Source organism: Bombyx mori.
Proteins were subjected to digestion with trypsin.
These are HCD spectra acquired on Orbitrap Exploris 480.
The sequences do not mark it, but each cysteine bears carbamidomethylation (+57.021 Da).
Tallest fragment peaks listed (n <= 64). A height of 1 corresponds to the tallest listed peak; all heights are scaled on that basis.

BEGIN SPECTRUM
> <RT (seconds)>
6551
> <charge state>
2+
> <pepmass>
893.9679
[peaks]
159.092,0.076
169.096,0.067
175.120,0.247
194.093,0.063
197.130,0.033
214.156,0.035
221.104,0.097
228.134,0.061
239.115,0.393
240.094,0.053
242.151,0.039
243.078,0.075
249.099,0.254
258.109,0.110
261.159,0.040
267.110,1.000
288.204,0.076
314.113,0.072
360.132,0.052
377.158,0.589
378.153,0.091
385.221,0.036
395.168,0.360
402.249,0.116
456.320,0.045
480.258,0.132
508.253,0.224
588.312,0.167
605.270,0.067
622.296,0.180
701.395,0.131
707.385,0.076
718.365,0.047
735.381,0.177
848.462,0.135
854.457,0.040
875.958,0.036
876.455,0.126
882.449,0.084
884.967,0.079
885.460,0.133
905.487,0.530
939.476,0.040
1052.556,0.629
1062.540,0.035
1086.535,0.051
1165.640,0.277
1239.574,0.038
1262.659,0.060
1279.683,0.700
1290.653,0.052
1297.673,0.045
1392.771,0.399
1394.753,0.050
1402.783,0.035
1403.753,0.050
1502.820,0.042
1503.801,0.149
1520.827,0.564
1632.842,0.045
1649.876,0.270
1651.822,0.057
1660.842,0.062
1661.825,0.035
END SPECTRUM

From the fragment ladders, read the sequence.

For the precursor at m/z 893.9679 in charge state 2+, the neutral mass is 1785.921 Da.

y series, C-terminal end first, starting from the mass of water plus a proton (19.018):
y1 175.120: +156.102 = R
y2 288.204: +113.084 = L/I
y3 402.249: +114.045 = N
y ion 588.312: +186.063 = a gap consistent with W, or A + D, or E + G
y ion 701.395: +113.083 = L/I
y ion 848.462: +147.067 = F
y ion 905.487: +57.025 = G
y ion 1052.556: +147.069 = F
y ion 1165.640: +113.084 = L/I
y ion 1279.683: +114.043 = N
y ion 1392.771: +113.088 = L/I
y ion 1520.827: +128.056 = Q
y ion 1649.876: +129.049 = E
Delta (MH+ - last y): 137.05 = H

b-ion series, N-terminus onward, starting at 1.007 (a proton):
b2 267.110: +266.103 = a gap consistent with E + H
b3 395.168: +128.058 = Q
b4 508.253: +113.085 = L/I
b5 622.296: +114.043 = N
b6 735.381: +113.085 = L/I
b7 882.449: +147.068 = F
b8 939.476: +57.027 = G
b9 1086.535: +147.059 = F

Combined: HEQLNLFGFL<gap 186.063>NLR. These steps give only the mass of each gap. L stands for leucine or isoleucine, which have the same mass.

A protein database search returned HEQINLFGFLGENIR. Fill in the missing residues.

Gap 186.063 -> GE (186.064)
The peptide's calculated mass is 1785.916 Da.

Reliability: confident, 99%
Fragment ions: 175.120 = y1, 288.204 = y2, 402.249 = y3, 588.312 = y5, 701.395 = y6, 848.462 = y7, 905.487 = y8, 1052.556 = y9, 1165.640 = y10, 1279.683 = y11, 1392.771 = y12, 1520.827 = y13, 1649.876 = y14, 267.110 = b2, 395.168 = b3, 508.253 = b4, 622.296 = b5, 735.381 = b6, 882.449 = b7, 939.476 = b8, 1086.535 = b9, 385.221 = y3-NH3, 1262.659 = y11-NH3, 1502.820 = y13-H2O, 1503.801 = y13-NH3, 1632.842 = y14-NH3, 249.099 = b2-H2O, 377.158 = b3-H2O, 605.270 = b5-NH3, 239.115 = a2, 480.258 = a4, 707.385 = a6, 854.457 = a7, 884.967 = precursor-H2O++, 885.460 = precursor-NH3++, 214.156 = int(QI-CO), 228.134 = int(IN), 242.151 = int(QI), 258.109 = int(EQ), 261.159 = int(LF)